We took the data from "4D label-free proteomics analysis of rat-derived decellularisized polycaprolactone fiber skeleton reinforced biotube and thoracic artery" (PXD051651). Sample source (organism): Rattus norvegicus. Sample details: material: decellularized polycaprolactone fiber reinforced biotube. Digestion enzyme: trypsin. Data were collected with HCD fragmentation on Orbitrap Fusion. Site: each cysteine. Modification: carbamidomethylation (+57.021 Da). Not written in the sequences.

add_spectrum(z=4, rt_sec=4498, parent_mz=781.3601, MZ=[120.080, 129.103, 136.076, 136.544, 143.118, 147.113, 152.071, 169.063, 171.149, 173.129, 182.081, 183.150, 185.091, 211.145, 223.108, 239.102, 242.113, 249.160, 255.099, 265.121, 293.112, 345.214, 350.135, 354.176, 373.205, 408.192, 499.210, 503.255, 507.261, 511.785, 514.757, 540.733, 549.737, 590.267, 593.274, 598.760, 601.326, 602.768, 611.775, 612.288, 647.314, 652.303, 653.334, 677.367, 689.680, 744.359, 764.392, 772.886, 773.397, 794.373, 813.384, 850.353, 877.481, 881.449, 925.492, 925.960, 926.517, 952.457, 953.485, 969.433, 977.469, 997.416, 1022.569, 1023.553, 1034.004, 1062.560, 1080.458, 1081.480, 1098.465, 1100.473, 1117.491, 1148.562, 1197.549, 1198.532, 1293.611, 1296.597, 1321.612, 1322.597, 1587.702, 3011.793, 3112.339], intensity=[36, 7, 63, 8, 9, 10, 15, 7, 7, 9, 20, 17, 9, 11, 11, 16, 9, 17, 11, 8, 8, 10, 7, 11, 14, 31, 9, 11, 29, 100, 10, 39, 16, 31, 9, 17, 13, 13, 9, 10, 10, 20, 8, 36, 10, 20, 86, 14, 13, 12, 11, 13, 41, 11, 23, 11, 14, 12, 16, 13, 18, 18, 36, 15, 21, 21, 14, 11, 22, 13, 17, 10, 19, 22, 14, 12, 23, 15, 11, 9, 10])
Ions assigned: 147.11 [y1 +K]; 408.19 [y3 +CT]; 507.26 [y4 +V]; 677.37 [y6 +GI]; 764.39 [y7 +S]; 877.48 [y8 +L]; 1062.56 [y10 +GQ]; 593.27 [b5]; 850.35 [b7 +PC]; 997.42 [b8 +F]; 499.21 [b8^2]; 1098.47 [b9 +T]; 549.74 [b9^2]; 1197.55 [b10 +V]; 1296.60 [b11 +V]; 813.38 [b14^2 +SNQ]; 129.10 [y1-H2O]; 1080.46 [b9-H2O]; 540.73 [b9-H2O^2]; 590.27 [b10-H2O^2]; 120.08 [imm F]; 136.08 [imm Y]
Call: DYRTGPCFTVVSNQM[+15.9949]CQGQLSGIVCTK (prob. 99%)
Mass error: +0.8 ppm
Order taken from the database: D1-G5, P6-C7, S12-Q14, M15-Q17, G18-Q19, G22-I23, C25-T26